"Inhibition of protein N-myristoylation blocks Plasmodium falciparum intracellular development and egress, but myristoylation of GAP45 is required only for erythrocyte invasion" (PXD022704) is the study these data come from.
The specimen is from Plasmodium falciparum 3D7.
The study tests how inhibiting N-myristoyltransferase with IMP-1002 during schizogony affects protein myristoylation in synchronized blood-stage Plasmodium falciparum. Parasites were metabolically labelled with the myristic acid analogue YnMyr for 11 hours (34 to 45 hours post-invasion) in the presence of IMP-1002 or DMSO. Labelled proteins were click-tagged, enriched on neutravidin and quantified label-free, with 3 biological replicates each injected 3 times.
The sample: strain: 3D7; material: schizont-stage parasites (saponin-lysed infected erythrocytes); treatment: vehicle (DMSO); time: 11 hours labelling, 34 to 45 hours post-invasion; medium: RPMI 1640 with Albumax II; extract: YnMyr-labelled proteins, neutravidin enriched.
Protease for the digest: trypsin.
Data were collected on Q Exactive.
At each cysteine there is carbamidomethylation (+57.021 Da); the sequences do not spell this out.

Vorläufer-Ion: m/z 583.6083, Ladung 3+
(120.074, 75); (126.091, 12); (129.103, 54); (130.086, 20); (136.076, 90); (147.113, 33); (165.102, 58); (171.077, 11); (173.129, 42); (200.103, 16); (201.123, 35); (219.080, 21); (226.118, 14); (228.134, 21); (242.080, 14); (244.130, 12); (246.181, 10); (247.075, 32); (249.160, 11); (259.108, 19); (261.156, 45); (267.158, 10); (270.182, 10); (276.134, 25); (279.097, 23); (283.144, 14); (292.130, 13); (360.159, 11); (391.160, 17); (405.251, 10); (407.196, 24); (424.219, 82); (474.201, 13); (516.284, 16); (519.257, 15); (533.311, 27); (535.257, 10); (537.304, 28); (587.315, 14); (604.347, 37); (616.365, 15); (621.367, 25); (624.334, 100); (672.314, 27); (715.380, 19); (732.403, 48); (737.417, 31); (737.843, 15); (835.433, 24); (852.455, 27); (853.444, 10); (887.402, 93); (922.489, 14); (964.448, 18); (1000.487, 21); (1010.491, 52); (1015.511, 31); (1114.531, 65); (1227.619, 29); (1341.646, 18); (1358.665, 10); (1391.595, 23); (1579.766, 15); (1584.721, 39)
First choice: FQDMLNISQHQ[Deamidated]CVK (confidence 95%)
Calculated mass: 1747.8022 Da
Mass error: +0.5 ppm
Bond coverage: 10 of 13
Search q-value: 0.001
Organism: Plasmodium falciparum
Peak assignments:
147.113  y1
246.181  y2
535.257  y4
672.314  y5
887.402  y7
1000.487  y8
1114.531  y9
1227.619  y10
1358.665  y11
276.134  b2
391.160  b3
129.103  y1-H2O
130.086  y1-NH3
259.108  b2-NH3
360.159  DML internal
474.201  DMLN internal